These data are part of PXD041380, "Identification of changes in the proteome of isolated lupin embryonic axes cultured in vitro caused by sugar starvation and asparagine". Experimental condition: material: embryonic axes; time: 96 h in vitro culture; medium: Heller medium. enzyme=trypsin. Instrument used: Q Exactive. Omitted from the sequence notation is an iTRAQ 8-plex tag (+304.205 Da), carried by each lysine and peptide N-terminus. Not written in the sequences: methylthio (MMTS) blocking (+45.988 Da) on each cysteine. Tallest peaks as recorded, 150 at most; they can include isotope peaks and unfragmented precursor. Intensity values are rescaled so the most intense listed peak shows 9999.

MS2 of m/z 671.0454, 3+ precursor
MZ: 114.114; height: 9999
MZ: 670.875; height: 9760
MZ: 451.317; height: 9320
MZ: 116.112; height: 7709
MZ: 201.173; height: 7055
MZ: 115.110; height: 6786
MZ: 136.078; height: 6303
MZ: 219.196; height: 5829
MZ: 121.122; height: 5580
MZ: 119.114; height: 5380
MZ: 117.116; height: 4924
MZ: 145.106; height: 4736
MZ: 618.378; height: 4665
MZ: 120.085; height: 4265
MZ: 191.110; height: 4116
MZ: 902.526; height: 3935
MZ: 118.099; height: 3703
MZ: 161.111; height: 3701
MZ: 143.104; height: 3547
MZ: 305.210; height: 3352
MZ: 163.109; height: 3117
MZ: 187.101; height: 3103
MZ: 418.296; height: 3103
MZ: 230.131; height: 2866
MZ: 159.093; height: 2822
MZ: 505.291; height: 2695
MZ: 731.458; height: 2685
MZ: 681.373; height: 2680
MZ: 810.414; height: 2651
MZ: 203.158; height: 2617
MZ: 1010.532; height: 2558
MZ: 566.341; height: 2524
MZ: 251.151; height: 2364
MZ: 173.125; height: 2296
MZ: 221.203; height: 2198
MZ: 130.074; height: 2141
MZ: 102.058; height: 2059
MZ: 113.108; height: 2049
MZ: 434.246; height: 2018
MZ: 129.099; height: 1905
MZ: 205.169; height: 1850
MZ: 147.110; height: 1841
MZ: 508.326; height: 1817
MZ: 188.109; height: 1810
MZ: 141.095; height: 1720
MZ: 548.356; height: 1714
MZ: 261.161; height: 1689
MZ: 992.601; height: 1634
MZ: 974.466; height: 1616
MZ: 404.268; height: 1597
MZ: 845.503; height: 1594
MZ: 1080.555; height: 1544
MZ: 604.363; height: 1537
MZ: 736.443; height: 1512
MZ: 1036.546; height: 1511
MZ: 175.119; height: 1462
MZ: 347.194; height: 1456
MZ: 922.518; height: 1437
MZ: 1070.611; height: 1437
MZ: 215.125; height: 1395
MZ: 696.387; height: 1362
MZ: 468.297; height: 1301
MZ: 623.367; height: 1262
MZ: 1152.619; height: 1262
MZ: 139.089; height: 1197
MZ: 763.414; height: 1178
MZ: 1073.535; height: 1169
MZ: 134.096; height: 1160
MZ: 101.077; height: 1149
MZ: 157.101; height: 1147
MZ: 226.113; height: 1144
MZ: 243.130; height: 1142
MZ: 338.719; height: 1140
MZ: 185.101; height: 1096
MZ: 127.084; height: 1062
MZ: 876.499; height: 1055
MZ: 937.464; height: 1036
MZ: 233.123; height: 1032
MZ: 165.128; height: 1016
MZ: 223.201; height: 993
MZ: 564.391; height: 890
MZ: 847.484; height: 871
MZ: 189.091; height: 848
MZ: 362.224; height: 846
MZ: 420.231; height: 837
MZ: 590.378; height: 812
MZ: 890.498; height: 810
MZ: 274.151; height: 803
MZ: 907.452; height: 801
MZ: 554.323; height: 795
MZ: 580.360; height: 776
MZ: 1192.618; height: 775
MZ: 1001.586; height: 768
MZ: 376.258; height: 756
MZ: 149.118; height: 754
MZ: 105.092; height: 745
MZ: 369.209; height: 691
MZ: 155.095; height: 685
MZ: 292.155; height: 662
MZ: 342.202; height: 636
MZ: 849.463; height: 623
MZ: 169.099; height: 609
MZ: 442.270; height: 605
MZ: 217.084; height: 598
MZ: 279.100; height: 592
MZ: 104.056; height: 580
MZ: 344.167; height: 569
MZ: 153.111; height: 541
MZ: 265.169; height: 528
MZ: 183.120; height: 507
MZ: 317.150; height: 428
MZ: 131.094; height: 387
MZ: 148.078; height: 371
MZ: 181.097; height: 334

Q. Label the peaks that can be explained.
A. y1+ 451.317 | y2+ 566.341 | y3+ 681.373 | y4+ 810.414 | y6+ 1010.532 | b2+ 505.291 | b3+ 618.378 | b4+ 731.458 | b5+ 845.503 | b6+ 902.526 | b7+ 1001.586 | b8-H2O+ 1070.611 | a3+ 590.378 | tag ion 305.210 | reporter 113.108 | reporter 114.114 | reporter 115.110 | reporter 116.112 | reporter 117.116 | reporter 119.114 | reporter 121.122

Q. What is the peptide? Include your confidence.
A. {"EAILNGVSLEDDK": "99%"}

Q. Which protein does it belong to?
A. oligopeptidase A (Lalb_Chr09g0325801, A0A6A4Q0K2, Lupinus albus), residues 146 to 158 (not unique: other genes encoding it, 1).

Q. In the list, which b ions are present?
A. b2, b3, b4, b5, b6 and b7.

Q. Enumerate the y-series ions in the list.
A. y1, y2, y3, y4 and y6.